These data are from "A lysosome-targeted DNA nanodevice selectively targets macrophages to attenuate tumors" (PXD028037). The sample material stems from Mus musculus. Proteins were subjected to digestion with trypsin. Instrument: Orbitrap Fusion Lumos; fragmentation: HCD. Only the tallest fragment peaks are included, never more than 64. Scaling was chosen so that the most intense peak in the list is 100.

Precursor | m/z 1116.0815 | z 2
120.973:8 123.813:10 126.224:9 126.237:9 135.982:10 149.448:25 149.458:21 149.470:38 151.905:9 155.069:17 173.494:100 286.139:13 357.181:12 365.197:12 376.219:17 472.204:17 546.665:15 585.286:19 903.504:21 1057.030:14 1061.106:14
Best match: DLGADIIVDMATLTGAQGIATGK - fairly high
Mods: none; Chemical formula: C95H163N25O34S; Calculated mass: 2230.1515 Da; Bond coverage: 6 of 22; Protein: Probable aminopeptidase NPEPL1 (Npepl1, Q6NSR8); Organism: Mus musculus; Residues whose order the peaks leave open: D1-G3, I7-L13, T14-I19, A20-K23
Interpreted peaks: 376.219 -> y4; 903.504 -> y10; 286.139 -> b3; 357.181 -> b4; 472.204 -> b5; 585.286 -> b6